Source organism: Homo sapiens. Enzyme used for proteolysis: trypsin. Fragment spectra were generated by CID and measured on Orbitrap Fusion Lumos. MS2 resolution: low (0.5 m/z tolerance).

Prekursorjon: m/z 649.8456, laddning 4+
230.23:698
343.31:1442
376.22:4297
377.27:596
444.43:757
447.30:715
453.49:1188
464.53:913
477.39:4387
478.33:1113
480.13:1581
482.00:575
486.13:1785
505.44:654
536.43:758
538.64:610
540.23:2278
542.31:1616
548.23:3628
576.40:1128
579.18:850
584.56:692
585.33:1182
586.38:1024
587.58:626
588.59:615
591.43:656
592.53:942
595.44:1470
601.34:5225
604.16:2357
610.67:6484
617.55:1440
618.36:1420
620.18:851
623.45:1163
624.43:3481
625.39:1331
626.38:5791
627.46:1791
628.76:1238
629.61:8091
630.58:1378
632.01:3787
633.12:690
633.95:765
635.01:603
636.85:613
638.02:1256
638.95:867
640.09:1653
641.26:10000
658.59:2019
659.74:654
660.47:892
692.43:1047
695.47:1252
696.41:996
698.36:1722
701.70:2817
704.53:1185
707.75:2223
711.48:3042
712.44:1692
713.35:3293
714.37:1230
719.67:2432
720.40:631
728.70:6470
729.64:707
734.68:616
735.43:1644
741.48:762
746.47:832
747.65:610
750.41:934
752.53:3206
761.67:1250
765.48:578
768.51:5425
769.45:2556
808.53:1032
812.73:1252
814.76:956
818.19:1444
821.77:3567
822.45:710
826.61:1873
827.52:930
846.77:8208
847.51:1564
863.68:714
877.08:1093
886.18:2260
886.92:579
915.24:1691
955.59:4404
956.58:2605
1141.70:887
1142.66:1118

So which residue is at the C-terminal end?
That is lysine (K).

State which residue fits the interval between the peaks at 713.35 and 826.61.
Here the gap is 113.26, a match for leucine or isoleucine (L/I) with its residue mass of 113.08.

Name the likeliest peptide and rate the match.
#1 [TMT6plex]-IPADSLEWHENLGHGSFTK[TMT6plex] | 0.99

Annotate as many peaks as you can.
b1 343.31, y1 376.22, y1 13C 377.27, y6^2 453.49, y2 477.39, y2 13C 478.33, y7^2 482.00, y12^3 548.23, y9^2 595.44, b14^3 610.67, y3 624.43, y3 13C 625.39, b4 626.38, b4 13C 627.46, b15^3 629.61, b9^2 640.09, b5-18 or b10-18^2 695.47, b10^2 704.53, y4 711.48, y4 13C 712.44, b5 713.35, b5 13C 714.37, y11^2 728.70, b11-18^2 or y18^3 752.53, b11^2 761.67, y5 768.51, y5 13C 769.45, b6-18 808.53, b12^2 818.19, y12^2 821.77, b6 826.61, b6 13C 827.52, b13^2 846.77, y13^2 886.18, b14^2 915.24, b7 955.59, b7 13C 956.58, b8 1141.70

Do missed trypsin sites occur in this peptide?
It has none.

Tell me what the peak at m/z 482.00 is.
m/z 482.00, ion y7^2, the last 7 residues (GHGSFTK), charge 2+.

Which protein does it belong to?
Tyrosine-protein kinase JAK3 (JAK3, P52333), residues 516 to 534.

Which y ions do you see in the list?
y1, y2, y3, y4, y5, y6, y7, y9, y11, y12 and y13.